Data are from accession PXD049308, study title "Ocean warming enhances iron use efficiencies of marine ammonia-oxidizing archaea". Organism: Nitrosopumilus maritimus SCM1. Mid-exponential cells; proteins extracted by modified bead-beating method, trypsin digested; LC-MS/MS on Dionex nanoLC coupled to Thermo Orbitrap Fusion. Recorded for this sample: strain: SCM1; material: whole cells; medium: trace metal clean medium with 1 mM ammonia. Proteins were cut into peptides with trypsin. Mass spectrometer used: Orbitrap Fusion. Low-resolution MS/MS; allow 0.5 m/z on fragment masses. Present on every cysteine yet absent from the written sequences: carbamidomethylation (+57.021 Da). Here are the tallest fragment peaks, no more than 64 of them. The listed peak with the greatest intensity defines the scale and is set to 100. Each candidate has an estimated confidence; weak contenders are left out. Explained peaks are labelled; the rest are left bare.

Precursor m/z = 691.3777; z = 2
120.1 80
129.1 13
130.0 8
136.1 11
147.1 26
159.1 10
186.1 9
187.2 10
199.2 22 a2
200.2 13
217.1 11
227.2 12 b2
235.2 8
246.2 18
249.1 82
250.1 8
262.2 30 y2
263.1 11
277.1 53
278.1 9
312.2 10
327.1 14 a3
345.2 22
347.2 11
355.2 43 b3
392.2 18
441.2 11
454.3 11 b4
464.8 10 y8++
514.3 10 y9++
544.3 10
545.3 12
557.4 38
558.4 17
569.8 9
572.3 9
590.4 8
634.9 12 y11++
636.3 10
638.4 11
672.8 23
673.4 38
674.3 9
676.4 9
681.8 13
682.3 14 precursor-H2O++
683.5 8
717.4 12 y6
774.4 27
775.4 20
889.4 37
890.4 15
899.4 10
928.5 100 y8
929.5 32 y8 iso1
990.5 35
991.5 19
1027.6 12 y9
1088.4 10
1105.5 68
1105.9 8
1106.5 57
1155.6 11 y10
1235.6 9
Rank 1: IIQVPNPDKDSR
Reliability: 99%
Modifications: none
Formula: C59H100N18O20
Calculated mass: 1380.7361 Da
Precursor mass error: +3.4 ppm
Explained intensity: 26%
Bonds covered: 6 of 11
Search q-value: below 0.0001
Protein: AAA family ATPase, CDC48 subfamily (Nmar_0101, A9A140)
Organism: Nitrosopumilus maritimus
Neutral mass: 1380.741 Da